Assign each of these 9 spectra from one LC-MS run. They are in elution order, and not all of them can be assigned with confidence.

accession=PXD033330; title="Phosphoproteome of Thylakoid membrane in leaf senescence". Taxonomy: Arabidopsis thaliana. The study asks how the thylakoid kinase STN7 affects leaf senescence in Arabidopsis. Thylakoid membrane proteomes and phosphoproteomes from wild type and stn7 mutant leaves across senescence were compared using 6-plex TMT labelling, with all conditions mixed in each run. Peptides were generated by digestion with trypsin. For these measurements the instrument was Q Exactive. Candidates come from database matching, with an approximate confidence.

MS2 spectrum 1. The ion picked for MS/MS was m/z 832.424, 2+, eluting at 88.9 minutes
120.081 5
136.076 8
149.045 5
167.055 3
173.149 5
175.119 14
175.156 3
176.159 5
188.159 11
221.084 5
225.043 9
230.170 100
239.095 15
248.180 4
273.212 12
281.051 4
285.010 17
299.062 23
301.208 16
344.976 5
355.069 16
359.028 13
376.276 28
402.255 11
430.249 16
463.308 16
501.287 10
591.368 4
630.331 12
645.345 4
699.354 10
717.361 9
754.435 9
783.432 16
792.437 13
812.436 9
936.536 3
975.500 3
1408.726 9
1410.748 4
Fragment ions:
ion	m/z
y1 +K[TMT6plex]	376.28
y2 +S	463.31
y3 +Q	591.37
y4 +Y	754.44
b1 +[TMT6plex]-A	301.21
b2 +E	430.25
b3 +A	501.29
b4 +E	630.33
y6-H3PO4	936.54
b5-H3PO4	699.35
b6-H3PO4	812.44
b7-H3PO4	975.50
a1	273.21
a2	402.26
parent-H3PO4++	783.43
imm(Y)	136.08
intact tag	230.17
Hits: {"[TMT6plex]-AEAES[Phospho]LYQSK[TMT6plex]": "secure, 99%"}
Backbone bonds with an ion: 8 of 9 | Species: Homo sapiens | Order taken from the database: S5-L6

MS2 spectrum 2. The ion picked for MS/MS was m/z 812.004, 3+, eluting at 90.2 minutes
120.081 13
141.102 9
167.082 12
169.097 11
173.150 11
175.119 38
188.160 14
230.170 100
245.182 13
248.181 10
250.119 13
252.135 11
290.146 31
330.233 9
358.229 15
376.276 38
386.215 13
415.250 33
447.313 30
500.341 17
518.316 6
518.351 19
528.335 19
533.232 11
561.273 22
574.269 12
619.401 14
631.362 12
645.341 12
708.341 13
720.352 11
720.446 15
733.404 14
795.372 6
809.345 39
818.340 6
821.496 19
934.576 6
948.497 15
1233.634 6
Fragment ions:
ion	m/z
y1 +R	175.12
y8	574.27
y10 +ED	818.34
b3 +[TMT6plex]-DTD	561.27
b4 +F	708.34
b5 +S	795.37
imm(F)	120.08
intact tag	230.17
Hits: {"[TMT6plex]-DTDFSAES[Phospho]PDLEEDGGGGGGGR": "probable, 85%"}
Backbone bonds with an ion: 6 of 21 | Order taken from the database: D1-D3, A6-E12, E13-D14

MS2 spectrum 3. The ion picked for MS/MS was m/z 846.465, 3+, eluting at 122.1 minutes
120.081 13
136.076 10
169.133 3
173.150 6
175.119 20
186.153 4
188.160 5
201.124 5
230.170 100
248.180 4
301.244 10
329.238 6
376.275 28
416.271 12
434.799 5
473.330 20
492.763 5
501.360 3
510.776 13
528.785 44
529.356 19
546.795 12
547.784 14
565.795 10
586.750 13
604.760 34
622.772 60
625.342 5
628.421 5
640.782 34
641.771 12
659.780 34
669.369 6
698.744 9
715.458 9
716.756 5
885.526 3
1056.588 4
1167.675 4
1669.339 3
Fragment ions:
ion	m/z
y1 +R	175.12
b1 +[TMT6plex]-V	329.24
b2 +S	416.27
b3 +L	529.36
b4 +V	628.42
b5 +S	715.46
y7-H3PO4	669.37
b7-H2O	885.53
a1	301.24
a3	501.36
intact tag	230.17
Hits: {"[TMT6plex]-VSLVSTSPIDGQK[TMT6plex]PGTS[Phospho]GLR": "uncertain, 40%", "[TMT6plex]-VSLVSTSPIDGQK[TMT6plex]PGT[Phospho]SGLR": "outside chance, 25%", "[TMT6plex]-VSLVSTS[Phospho]PIDGQK[TMT6plex]PGTSGLR": "outside chance, 20%", "[TMT6plex]-VSLVST[Phospho]SPIDGQK[TMT6plex]PGTSGLR": "outside chance, 5%"}
These differ only in where the modification sits.

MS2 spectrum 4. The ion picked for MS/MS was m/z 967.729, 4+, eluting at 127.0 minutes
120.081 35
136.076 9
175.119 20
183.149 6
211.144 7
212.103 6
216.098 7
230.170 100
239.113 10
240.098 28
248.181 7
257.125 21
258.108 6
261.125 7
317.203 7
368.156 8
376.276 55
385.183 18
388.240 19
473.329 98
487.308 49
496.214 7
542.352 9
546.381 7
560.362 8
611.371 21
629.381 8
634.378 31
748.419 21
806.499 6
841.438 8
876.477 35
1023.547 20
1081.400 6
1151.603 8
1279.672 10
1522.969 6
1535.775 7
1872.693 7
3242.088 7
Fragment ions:
ion	m/z
y1 +K[TMT6plex]	376.28
y2 +P	473.33
y3 +S	560.36
b1 +[TMT6plex]-S	317.20
b2 +A	388.24
b3 +V	487.31
b4 +F	634.38
b5 +N	748.42
b6 +Q	876.48
b7 +F	1023.55
b8 +Q	1151.60
b9 +Q	1279.67
b11 +QQ	1535.78
y3-H2O	542.35
y4-H3PO4	629.38
int PI-CO	183.15
int PI	211.14
int QS	216.10
int QQ	257.13
int M[Oxidation]L	261.13
int QQQ	385.18
imm(F)	120.08
intact tag	230.17
Hits: {"[TMT6plex]-SAVFNQFQQQQQQQQSM[Oxidation]LSPINTSFS[Phospho]SPK[TMT6plex]": "uncertain, 50%", "[TMT6plex]-SAVFNQFQQQQQQQQSM[Oxidation]LSPINTSFSS[Phospho]PK[TMT6plex]": "outside chance, 20%", "[TMT6plex]-SAVFNQFQQQQQQQQSM[Oxidation]LS[Phospho]PINTSFSSPK[TMT6plex]": "outside chance, 10%", "[TMT6plex]-SAVFNQFQQQQQQQQSM[Oxidation]LSPINTS[Phospho]FSSPK[TMT6plex]": "outside chance, 5%"}
These differ only in where the modification sits.
Species: Arabidopsis thaliana

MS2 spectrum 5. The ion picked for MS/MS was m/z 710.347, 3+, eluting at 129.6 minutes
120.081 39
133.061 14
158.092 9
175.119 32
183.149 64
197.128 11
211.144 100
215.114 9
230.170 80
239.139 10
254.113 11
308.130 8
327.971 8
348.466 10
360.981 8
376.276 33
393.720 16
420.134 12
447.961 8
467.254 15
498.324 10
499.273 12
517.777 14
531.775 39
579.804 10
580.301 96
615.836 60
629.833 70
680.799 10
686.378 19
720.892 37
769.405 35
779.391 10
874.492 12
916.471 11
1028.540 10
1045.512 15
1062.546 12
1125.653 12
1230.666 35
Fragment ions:
ion	m/z
y1 +N	133.06
b5++	393.72
b6++ +F	467.25
b7 +E	1062.55
b7++	531.78
b8++ +P	580.30
b9++ +V	629.83
b10++ +L	686.38
b5-NH3	769.41
b6-NH3	916.47
b7-NH3	1045.51
b11-H3PO4++	720.89
int PL-CO	183.15
int PV	197.13
int PL	211.14
imm(F)	120.08
intact tag	230.17
Hits: {"[TMT6plex]-GIDRDFEPVLS[Phospho]M[Oxidation]TPLN": "uncertain, 55%", "[TMT6plex]-GIDRDFEPVLSM[Oxidation]T[Phospho]PLN": "uncertain, 40%"}
These differ only in where the modification sits.
Species: Arabidopsis thaliana

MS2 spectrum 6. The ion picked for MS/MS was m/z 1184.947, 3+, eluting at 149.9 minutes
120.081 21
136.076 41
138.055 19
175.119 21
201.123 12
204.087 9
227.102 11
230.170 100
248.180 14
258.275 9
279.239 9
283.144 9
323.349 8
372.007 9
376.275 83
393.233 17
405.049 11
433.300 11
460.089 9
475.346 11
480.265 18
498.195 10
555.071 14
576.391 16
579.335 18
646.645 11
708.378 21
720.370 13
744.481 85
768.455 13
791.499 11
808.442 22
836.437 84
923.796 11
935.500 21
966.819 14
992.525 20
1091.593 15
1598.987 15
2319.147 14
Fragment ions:
ion	m/z
y1 +K[TMT6plex]	376.28
y2 +V	475.35
y3 +T	576.39
y5 +PA	744.48
b1 +[TMT6plex]-Y	393.23
b2 +S	480.27
b3 +V	579.34
b4 +E	708.38
b5 +Q	836.44
b6 +V	935.50
b7 +G	992.53
b8 +V	1091.59
a5	808.44
int VT	201.12
imm(F)	120.08
imm(Y)	136.08
intact tag	230.17
Hits: {"[TMT6plex]-YSVEQVGVTVEFYGGELNGVSYSDPATVK[TMT6plex]": "probable, 90%"}
Backbone bonds with an ion: 12 of 28 | Species: Arabidopsis thaliana | Order taken from the database: T9-D24, P25-A26

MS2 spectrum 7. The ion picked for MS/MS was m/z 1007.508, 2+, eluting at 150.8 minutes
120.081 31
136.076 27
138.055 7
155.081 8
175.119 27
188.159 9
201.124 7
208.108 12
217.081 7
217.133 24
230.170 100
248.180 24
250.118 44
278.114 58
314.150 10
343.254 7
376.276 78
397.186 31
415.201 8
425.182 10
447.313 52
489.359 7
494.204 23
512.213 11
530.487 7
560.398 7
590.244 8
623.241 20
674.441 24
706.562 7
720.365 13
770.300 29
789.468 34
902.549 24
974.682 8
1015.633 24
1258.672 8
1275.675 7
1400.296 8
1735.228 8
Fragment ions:
ion	m/z
y1 +K[TMT6plex]	376.28
y2 +A	447.31
y3 +L	560.40
y4 +N	674.44
y5 +D	789.47
y6 +I	902.55
y7 +L	1015.63
b2 +[Acetyl]-SS	217.08
imm(F)	120.08
intact tag	230.17
Hits: {"[Acetyl]-SSPFS[Phospho]EEILIDNLAK[TMT6plex]": "favoured, 70%", "[Acetyl]-SS[Phospho]PFSEEILIDNLAK[TMT6plex]": "outside chance, 20%", "[Acetyl]-S[Phospho]SPFSEEILIDNLAK[TMT6plex]": "outside chance, 5%"}
These differ only in where the modification sits.

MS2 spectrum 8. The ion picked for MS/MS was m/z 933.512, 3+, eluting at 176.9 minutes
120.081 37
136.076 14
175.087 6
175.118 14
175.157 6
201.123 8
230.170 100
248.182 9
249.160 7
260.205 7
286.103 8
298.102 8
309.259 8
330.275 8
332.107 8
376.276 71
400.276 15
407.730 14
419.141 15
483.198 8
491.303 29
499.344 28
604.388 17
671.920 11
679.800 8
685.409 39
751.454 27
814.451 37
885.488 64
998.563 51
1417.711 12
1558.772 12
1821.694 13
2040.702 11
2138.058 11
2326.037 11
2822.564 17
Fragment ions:
ion	m/z
y1 +K[TMT6plex]	376.28
y2 +D	491.30
y3 +L	604.39
y4 +F	751.45
b2 +[TMT6plex]-AV	400.28
b3 +V	499.34
b5 +GE	685.41
b6 +E	814.45
b7 +A	885.49
b8 +L	998.56
int LS	201.12
int SED	332.11
int SSED	419.14
imm(F)	120.08
imm(Y)	136.08
intact tag	230.17
Hits: {"[TMT6plex]-AVVGEEALSSEDLLYLEFLDK[TMT6plex]": "secure, 99%"}
Backbone bonds with an ion: 10 of 20 | Order taken from the database: A1-V2, G4-E5, S9-E17

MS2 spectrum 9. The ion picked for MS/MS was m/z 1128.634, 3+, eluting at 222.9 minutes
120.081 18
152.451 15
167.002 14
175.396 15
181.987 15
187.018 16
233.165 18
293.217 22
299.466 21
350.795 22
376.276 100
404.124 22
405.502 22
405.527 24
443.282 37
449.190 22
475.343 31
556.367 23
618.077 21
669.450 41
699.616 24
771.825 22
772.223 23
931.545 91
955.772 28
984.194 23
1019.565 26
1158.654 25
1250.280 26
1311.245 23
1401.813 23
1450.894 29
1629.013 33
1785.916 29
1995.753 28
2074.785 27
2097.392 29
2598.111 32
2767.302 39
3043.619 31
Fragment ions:
ion	m/z
y1 +K[TMT6plex]	376.28
y2 +V	475.34
b2 +[TMT6plex]-NV	443.28
b3 +L	556.37
b4 +I	669.45
b6 +FD	931.55
imm(F)	120.08
Hits: {"[TMT6plex]-NVLIFDLGGGTFDVSLLTIEEGIFEVK[TMT6plex]": "probable, 90%"}
Backbone bonds with an ion: 6 of 26 | Order taken from the database: N1-V2, F5-D6, L7-E25